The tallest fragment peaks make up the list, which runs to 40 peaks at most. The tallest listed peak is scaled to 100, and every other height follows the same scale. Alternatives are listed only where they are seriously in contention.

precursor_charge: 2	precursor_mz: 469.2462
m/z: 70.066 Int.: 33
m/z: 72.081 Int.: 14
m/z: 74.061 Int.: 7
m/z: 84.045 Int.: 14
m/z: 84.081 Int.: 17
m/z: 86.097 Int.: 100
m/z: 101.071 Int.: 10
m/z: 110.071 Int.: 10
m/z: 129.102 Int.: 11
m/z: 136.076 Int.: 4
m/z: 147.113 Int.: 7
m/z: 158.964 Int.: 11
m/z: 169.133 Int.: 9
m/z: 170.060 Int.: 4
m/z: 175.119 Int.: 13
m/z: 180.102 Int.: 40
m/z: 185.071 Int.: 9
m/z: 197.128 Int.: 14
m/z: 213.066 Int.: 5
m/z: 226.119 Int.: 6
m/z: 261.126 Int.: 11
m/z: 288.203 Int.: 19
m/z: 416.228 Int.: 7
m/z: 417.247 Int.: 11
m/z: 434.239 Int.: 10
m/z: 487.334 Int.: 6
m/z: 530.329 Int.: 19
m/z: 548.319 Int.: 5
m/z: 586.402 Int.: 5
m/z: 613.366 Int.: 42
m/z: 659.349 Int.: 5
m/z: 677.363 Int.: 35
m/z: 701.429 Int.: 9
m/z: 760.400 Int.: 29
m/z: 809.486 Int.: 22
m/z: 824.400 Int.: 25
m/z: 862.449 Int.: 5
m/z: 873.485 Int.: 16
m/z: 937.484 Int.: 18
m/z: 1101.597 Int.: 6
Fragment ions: 175.119 y1, 288.203 y2, 417.247 y3, 530.329 y4, 677.363 y5, 824.400 y6, 261.126 b2, 613.366 y5-CH4SO, 659.349 y5-H2O, 760.400 y6-CH4SO, 197.128 b2-CH4SO, 937.484 prec, 84.045 Imm-E-H2O, 86.097 Imm-L/I
What it could be:
1) LM(+15.99)M(+15.99)LEIR (0.99)
PTMs: oxidation on M2 and oxidation on M3 | Elemental formula: C39H72N10O12S2 | Precursor error: +0.6 ppm | Cleavages seen: 6 of 6 | Protein: Archaeal A1A0-type ATP synthase, subunit C (atpC, A0A060HTY0) | Protein positions: 319-325 | Taxon: Nitrososphaera viennensis

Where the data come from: Organism(s): Nitrososphaera viennensis EN76. Enzymatic digestion was performed using trypsin. These spectra were measured on Q Exactive HF. Fragments with a clear isotope pattern were recalculated as singly charged ions.